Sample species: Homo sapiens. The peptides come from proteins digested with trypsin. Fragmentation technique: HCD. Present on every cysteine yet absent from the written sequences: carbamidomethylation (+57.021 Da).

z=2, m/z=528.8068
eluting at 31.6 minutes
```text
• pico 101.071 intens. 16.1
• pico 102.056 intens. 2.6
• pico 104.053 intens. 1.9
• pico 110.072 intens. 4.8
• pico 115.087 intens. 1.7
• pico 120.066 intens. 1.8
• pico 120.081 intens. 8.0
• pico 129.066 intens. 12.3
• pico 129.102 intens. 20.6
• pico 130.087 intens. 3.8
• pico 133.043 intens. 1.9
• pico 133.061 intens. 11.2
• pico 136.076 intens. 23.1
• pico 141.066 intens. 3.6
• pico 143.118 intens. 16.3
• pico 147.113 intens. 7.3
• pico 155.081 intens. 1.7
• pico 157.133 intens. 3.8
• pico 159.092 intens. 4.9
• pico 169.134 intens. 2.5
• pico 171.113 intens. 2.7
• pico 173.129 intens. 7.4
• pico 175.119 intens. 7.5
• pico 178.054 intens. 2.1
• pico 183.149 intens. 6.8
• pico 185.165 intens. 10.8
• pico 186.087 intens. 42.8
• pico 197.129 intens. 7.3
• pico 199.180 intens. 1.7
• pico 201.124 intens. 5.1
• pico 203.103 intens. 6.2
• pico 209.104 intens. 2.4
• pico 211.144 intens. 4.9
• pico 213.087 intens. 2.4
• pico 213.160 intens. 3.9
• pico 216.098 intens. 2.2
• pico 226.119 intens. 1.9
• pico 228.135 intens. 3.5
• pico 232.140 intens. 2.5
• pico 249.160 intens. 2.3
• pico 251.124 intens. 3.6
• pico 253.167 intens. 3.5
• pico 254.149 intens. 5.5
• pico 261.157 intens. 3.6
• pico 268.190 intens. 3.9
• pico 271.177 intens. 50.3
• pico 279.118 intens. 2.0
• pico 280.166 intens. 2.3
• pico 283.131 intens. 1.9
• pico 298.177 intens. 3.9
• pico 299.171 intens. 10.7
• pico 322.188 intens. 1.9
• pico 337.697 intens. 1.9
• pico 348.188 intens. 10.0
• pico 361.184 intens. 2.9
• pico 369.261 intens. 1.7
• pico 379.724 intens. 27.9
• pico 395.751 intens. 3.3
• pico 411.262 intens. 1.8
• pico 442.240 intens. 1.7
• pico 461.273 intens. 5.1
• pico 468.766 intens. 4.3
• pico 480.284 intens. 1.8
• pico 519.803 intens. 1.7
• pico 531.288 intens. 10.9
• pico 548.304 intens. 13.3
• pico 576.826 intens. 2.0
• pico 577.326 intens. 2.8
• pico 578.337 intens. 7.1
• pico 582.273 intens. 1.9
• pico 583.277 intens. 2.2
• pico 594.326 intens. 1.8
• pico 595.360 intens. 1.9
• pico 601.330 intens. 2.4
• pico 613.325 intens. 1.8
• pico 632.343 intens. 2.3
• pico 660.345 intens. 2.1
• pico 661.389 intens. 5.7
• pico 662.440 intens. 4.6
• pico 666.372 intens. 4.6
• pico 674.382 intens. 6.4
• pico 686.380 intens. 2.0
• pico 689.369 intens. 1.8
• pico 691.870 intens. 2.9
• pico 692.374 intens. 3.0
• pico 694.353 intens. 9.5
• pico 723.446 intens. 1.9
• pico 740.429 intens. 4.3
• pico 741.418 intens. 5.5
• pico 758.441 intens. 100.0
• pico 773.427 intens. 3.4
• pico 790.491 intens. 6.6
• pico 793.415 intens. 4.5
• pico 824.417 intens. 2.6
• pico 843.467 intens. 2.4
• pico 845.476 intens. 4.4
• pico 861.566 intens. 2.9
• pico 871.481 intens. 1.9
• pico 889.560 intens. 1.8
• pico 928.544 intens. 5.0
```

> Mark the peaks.
147.11 y1 +K
261.16 y2 +N
348.19 y3 +S
461.27 y4 +L
548.30 y5 +S
661.39 y6 +L
758.44 y7 +P
379.72 y7^2
928.54 y9 +GL
129.07 b2 +GA
186.09 b3 +G
299.17 b4 +L
129.10 y1-H2O
130.09 y1-NH3
740.43 y7-H2O
741.42 y7-NH3
101.07 a2
271.18 a4
519.80 p-H2O^2
143.12 internal GL-CO
171.11 internal GL
173.13 internal LS-CO
183.15 internal LP-CO
201.12 internal LS
211.14 internal LP
280.17 internal PLS-H2O
298.18 internal PLS
411.26 internal LPLS

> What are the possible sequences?
GAGLPLSLSNK
Match confidence: 99%

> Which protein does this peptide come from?
Junctional cadherin 5-associated protein (JCAD, Q9P266), residues 1029 to 1039.

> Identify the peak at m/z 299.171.
At m/z 299.171: b4, corresponding to the first 4 residues (GAGL), charge 1+.